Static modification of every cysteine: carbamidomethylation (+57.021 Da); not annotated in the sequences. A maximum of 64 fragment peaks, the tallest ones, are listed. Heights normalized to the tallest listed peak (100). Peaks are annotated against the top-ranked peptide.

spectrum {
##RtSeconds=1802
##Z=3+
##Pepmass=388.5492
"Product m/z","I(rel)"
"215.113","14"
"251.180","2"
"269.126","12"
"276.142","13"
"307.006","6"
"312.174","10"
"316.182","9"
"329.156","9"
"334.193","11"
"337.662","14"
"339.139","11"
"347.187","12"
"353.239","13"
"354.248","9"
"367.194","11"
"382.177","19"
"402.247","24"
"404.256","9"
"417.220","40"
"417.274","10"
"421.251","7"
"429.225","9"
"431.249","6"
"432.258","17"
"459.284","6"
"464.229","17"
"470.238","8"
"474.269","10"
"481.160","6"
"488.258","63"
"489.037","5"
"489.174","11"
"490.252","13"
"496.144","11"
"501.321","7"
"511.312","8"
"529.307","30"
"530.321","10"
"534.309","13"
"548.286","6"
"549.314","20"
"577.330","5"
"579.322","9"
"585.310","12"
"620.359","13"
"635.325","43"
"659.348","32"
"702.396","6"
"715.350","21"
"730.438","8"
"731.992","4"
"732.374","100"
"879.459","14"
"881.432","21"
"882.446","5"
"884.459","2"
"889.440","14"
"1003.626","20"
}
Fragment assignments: {"y4": 417.22, "y5": 488.26, "y6": 635.33, "y7": 732.37, "y8": 879.46, "b4": 432.26, "b5": 529.31, "y2-NH3": 215.11, "y3-NH3": 329.16, "y7-NH3": 715.35, "b5-H2O": 511.31, "b6-NH3": 659.35, "a5": 501.32}
Peptide: VGKFPFAANGR 0.99
Bond coverage: 5 of 10
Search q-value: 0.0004
Observed mass: 1162.626 Da
Order taken from the database: V1-K3, A8-R11

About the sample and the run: Enzyme used for proteolysis: trypsin. The spectra were recorded on timsTOF Pro.